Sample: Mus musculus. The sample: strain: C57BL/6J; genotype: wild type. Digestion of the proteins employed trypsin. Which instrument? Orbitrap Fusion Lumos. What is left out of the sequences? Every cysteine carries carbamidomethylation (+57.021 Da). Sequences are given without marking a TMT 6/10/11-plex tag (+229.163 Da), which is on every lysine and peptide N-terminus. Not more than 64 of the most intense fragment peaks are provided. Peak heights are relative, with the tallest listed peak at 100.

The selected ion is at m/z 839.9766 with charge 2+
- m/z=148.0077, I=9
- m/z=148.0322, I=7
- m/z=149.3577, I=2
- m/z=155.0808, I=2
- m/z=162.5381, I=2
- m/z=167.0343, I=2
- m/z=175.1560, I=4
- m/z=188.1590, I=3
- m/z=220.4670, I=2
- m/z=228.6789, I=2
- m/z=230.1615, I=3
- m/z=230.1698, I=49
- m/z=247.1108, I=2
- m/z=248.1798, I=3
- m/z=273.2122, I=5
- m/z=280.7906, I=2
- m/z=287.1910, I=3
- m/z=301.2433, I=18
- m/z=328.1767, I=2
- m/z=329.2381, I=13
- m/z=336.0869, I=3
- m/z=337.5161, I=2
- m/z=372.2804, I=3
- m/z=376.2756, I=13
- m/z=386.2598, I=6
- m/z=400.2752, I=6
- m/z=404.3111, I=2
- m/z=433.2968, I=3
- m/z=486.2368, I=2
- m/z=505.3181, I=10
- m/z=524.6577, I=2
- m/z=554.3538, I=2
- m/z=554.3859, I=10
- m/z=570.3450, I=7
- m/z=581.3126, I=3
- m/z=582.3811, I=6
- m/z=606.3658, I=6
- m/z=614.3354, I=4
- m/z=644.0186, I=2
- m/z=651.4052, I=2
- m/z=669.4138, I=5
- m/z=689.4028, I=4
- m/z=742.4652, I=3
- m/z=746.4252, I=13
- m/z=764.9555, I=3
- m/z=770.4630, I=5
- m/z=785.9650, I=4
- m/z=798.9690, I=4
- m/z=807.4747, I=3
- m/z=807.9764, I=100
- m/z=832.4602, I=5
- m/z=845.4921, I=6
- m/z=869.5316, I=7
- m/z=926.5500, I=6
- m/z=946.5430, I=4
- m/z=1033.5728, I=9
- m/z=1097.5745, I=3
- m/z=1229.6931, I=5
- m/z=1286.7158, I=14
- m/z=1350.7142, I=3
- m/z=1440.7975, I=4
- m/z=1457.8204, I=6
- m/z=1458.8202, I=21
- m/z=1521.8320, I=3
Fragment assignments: 807.98 (parent-CH4SO^2), 230.17 (whole tag), 301.24 (a1), 1286.72 (y11-CH4SO), 376.28 (y1), 329.24 (b1), 746.43 (y5-CH4SO), 554.39 (a4), 505.32 (y2), 1033.57 (y8-CH4SO), 869.53 (b7), 582.38 (b4), 845.49 (y6-CH4SO), 606.37 (y3), 386.26 (b2), 926.55 (b8), 669.41 (b5), 1229.69 (y10-CH4SO), 770.46 (b6), 689.40 (y4-CH4SO), 946.54 (y7-CH4SO), 742.47 (a6), 1350.71 (y11), 1097.57 (y8), 651.41 (b5-H2O)
ID: VGPVSTVGM(ox)TEK
Reliability: almost certain
Elemental formula: C67[13C]8H129N15[15N]2O23S; Theoretical neutral mass: 1677.9377 Da; Error: +0.6 ppm; Matched intensity: 68%; Backbone bonds with an ion: 10 of 11; Residues the ladder does not order: P3-V4